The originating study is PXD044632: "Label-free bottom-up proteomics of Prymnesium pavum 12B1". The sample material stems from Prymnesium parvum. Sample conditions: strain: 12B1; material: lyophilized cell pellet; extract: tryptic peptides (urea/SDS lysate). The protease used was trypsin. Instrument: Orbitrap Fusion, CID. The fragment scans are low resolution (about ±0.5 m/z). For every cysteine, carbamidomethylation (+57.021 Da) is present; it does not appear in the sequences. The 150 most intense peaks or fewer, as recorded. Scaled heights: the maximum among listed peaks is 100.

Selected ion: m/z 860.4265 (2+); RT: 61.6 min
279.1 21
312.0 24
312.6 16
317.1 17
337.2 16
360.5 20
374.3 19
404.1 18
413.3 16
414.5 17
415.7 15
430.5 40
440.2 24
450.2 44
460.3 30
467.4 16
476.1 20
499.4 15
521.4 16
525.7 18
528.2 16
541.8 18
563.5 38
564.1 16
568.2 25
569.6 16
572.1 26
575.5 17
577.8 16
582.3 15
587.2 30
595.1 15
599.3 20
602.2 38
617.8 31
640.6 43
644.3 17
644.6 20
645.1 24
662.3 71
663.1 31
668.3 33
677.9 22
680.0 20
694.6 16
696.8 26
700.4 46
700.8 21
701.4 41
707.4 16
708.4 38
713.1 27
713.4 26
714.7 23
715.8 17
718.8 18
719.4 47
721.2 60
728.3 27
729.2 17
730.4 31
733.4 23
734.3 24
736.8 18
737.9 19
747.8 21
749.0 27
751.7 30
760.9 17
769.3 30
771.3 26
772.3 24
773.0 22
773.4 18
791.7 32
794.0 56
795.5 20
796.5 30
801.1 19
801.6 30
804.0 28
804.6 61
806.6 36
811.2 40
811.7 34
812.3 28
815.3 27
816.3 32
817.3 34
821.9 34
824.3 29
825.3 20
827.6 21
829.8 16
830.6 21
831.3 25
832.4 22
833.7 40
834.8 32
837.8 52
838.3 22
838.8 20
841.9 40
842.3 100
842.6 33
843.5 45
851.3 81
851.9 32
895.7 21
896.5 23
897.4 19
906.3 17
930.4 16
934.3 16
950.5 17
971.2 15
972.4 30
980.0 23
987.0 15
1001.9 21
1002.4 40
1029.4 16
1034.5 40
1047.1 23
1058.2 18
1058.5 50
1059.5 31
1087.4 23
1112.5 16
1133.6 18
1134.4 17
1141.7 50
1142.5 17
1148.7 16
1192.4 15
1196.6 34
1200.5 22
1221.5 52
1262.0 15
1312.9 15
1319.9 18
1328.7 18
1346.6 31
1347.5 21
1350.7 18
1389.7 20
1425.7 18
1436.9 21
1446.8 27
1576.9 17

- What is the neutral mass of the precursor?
  (m/z − 1.00728) × 2 = 1718.838 Da.

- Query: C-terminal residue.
  It is lysine (K).

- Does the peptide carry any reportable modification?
  No modifications to list.

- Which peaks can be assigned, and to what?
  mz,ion
374.3,y3 +VQK
700.4,y7
930.4,y9 +DD
1058.5,y11 +GA
1221.5,y12 +Y
499.4,b5
662.3,b6 +Y
719.4,b7 +G
1346.6,b14
644.3,b6-H2O
1200.5,b12-H2O
1328.7,b14-H2O
851.3,p-H2O^2
1059.5,y11 isotope
1347.5,b14 isotope

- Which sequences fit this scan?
  ALVSQYGADDPTGAVQK
Estimated probability: 0.99

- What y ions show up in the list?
  y3, y7, y9, y11 and y12.

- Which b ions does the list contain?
  b5, b6, b7 and b14.

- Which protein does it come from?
  Uncharacterized protein (AB1Y20_022590, A0AB34JJF1), residues 38 to 54.